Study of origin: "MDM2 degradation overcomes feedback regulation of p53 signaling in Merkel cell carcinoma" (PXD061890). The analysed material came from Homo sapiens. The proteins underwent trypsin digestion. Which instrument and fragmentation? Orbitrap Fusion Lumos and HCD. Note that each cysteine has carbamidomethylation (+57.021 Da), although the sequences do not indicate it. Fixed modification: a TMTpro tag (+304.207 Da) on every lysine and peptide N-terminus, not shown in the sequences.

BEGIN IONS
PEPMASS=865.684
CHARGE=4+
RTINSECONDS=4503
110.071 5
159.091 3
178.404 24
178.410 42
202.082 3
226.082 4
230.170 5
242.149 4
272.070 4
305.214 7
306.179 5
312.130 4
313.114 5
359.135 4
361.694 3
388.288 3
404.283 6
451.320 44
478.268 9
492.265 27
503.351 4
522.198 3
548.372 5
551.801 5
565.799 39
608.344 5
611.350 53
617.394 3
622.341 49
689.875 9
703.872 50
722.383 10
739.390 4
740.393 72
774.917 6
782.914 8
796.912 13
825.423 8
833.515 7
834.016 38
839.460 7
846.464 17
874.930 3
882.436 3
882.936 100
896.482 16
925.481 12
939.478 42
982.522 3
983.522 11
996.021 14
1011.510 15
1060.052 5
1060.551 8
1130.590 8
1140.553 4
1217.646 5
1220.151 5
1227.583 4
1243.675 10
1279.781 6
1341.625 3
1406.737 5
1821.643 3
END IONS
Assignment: VVNNDHFLYWGDIIQNSEDGVECK
Assignment confidence: confident, 99%
Could also be: none
Modifications: only the fixed ones
Chemical formula: C141[13C]14H233N35[15N]4O48S
Share of listed intensity explained: 75%
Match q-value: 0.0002
Source protein: Rho GTPase-activating protein 5 (ARHGAP5, Q13017)
Residues: 66-89
Organism: Homo sapiens
Observed mass: 3458.707 Da
Residues whose order the peaks leave open: N4-D5
Identified fragments: 882.936 [b12^2], 740.393 [y3], 611.350 [y2], 703.872 [b9^2], 622.341 [b8^2], 451.320 [y1], 939.478 [b13^2], 565.799 [b7^2], 492.265 [b6^2], 846.464 [b5], 896.482 [y5], 1011.510 [y6], 996.021 [b14^2], 796.912 [b10^2], 983.522 [b6], 722.383 [y3-H2O], 1243.675 [b8], 825.423 [b11^2], 1060.551 [b15^2 13C], 1130.590 [b7], 305.214 [cleaved tag], 839.460 [y4], 404.283 [b1], 110.071 [immonium H], 1406.737 [b9], 1060.052 [b15^2], 306.179 [y2^2], 1140.553 [y7], 503.351 [b2], 359.135 [internal-WGD], 242.149 [internal-IQ], 1227.583 [y8], 361.694 [y3-H2O^2], 159.091 [immonium W], 1341.625 [y9], 522.198 [internal-YWGD], 202.082 [internal-NS], 617.394 [b3]